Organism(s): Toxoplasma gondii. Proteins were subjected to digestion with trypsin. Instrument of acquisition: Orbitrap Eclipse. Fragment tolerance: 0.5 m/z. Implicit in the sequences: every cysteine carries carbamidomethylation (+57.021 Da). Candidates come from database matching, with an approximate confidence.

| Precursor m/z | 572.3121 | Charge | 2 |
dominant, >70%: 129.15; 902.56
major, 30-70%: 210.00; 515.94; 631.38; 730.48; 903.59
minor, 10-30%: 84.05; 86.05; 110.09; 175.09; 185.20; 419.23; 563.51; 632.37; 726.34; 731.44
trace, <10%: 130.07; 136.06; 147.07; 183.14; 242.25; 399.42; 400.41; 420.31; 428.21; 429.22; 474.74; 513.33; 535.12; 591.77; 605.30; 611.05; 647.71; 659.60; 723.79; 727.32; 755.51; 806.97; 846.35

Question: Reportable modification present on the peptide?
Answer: None.

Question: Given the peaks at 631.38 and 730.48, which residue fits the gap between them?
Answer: A gap of 99.10 fits valine (V), residue mass 99.07.

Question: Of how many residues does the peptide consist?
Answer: It has 10 residues.

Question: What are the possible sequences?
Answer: IKGDVPDFPR, 99%

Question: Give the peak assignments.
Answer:
y_1: 175.09
b_2: 242.25
y_3: 419.23
b_5: 513.33
y_9^2: 515.94
p-H2O^2: 563.51
y_5: 631.38
y_5 iso1: 632.37
y_6: 730.48
y_6 iso1: 731.44
y_8: 902.56
y_8 iso1: 903.59

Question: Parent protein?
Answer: Uncharacterized protein (TGME49_209490, S8F8V2), residues 320 to 329.